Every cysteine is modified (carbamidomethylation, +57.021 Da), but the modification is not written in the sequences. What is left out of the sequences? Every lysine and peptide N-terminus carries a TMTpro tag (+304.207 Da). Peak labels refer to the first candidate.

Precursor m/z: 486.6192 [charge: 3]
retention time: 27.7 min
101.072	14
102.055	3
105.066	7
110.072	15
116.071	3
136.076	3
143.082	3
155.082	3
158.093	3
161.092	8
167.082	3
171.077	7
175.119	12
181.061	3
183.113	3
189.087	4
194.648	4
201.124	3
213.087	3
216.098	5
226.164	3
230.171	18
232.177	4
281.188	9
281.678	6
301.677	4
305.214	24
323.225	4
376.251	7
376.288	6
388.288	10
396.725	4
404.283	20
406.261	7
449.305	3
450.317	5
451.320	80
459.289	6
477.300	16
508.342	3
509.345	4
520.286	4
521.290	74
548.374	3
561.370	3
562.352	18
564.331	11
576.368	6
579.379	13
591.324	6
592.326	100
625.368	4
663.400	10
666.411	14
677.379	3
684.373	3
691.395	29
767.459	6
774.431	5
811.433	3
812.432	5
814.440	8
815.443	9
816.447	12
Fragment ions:
451.320: y1
226.164: y1^2+
579.379: y2
666.411: y3
767.459: y4
406.261: b1
521.290: b2
592.326: b3
691.395: b4
561.370: y2-H2O
562.352: y2-NH3
281.678: y2-NH3^2+
774.431: b5-H2O
564.331: a3
663.400: a4
161.092: int(TS-CO)
171.077: int(TS-H2O)
183.113: int(VT-H2O)
189.087: int(TS)
201.124: int(VT)
216.098: int(SQ)
101.072: immonium Q
305.214: cleaved tag
Leading candidate: TDAVTSQK
Confidence: 99%
Modified residues: only the fixed ones
Calculated monoisotopic mass: 1456.8383 Da
Precursor error: -1.7 ppm
Share of listed intensity explained: 64%
Backbone bonds with an ion: 7 of 7
Precursor neutral mass: 1456.836 Da

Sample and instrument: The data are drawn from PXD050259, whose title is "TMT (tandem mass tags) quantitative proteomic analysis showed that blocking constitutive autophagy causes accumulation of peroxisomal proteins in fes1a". The sample was taken from Arabidopsis thaliana. Experimental condition: material: seedlings; medium: MS solid medium. The digesting enzyme was trypsin. Spectra were acquired by HCD fragmentation; the instrument was Q Exactive HF.